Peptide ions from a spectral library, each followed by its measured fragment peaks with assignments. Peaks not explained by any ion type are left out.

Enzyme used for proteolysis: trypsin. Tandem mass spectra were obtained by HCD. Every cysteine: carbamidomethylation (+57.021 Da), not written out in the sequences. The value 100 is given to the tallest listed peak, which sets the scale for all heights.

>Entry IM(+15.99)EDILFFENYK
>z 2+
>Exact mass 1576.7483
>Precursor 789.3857
m/z          I(rel)       Annotation
1300.611     100          y10-NH3
847.403      78           y6
960.484      73           y7
261.128      66           b2
1317.659     61           y10
505.201      56           b4
1188.589     48           y9
700.333      44           y5
392.115      41           internal-M(+15.99)ED
618.294      40           b5
197.129      38           b2-CH4SO
310.178      32           y2
Confidence: secure

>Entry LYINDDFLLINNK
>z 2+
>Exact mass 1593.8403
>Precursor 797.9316
m/z          I(rel)       Annotation
249.160      100          a2
277.155      64           b2
375.198      36           y3
1205.609     34           y10
488.286      28           y4
261.158      20           y2
601.367      20           y5
1318.690     17           y11
228.135      15           internal-IN
1091.584     11           y9
881.409      10           b7
861.510      10           y7
200.139      9            internal-IN-CO
391.200      7            internal-YIN
Confidence: secure

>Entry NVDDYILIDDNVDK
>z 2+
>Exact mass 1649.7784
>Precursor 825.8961
m/z          I(rel)       Annotation
186.124      100          a2
931.475      60           y8
818.388      39           y7
705.307      38           y6
214.119      33           b2
1437.679     31           y12
444.175      27           b4
1044.557     25           y9
249.160      16           internal-YI-CO
475.252      15           y4
262.141      14           y2
590.279      13           y5
507.209      13           internal-DDYI
277.155      12           internal-YI
607.239      12           b5
394.124      12           internal-DDY
329.146      10           b3
1207.617     10           y10
579.246      8            a5
427.149      7            b4-NH3
392.182      7            internal-DYI
345.102      5            internal-DDN
801.369      4            y7-NH3
231.061      4            internal-DD
Confidence: secure

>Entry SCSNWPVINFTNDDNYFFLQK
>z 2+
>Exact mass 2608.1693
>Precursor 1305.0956
m/z          I(rel)       Annotation
1975.964     100          y16 isotope
1974.954     74           y16
635.222      63           b5
1665.762     63           y13
248.071      54           b2
607.232      48           a5
449.148      40           b4
535.325      38           y4
431.135      37           b4-H2O
1778.831     36           y14
682.393      35           y5
197.129      32           internal-PV
275.172      30           y2
1404.632     29           y11
258.146      26           y2-NH3
1551.705     26           y12
618.203      23           b5-NH3
388.257      23           y3
1074.529     22           y8
959.499      18           y7
1189.551     16           y9
388.161      15           internal-SNW
301.131      14           internal-NW
421.148      14           a4
617.214      14           b5-H2O
715.253      13           b6-NH3
335.104      12           b3
Confidence: secure